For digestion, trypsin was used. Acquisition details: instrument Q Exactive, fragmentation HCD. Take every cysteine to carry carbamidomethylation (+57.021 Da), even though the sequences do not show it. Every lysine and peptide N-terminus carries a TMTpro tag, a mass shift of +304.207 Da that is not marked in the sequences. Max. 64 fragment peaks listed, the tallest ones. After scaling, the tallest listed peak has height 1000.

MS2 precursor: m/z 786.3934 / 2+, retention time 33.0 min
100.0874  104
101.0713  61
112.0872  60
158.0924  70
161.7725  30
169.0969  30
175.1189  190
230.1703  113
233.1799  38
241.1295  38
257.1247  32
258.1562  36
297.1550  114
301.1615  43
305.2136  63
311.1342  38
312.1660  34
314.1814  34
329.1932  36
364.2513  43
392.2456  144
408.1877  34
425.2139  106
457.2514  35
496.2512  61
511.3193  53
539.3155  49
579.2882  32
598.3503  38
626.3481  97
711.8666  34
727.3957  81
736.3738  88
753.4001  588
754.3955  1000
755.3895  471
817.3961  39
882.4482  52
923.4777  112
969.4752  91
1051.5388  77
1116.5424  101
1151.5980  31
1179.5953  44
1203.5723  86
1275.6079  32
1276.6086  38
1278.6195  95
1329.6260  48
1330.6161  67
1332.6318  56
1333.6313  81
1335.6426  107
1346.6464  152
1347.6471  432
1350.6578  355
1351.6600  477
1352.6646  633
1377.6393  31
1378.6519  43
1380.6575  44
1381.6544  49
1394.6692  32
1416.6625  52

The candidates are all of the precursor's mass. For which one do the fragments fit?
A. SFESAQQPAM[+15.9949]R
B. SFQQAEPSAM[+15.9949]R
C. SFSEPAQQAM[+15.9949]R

Best fit: C

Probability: 0.99
Annotated peaks:
imm(Q): 101.0713
imm(R-NH3): 112.0872
y1-NH3: 158.0924
y1: 175.1189
y2-CH4SO: 258.1562
tag ion: 305.2136
y3-CH4SO: 329.1932
a1: 364.2513
b1: 392.2456
y4-CH4SO: 457.2514
a2: 511.3193
b2: 539.3155
a3: 598.3503
b3: 626.3481
a4: 727.3957
y7-CH4SO: 753.4001
precursor-CH4SO++: 754.3955
b4: 755.3895
y7: 817.3961
y8-CH4SO: 882.4482
b6: 923.4777
y9-CH4SO: 969.4752
b7: 1051.5388
y10-CH4SO: 1116.5424
a8: 1151.5980
b8: 1179.5953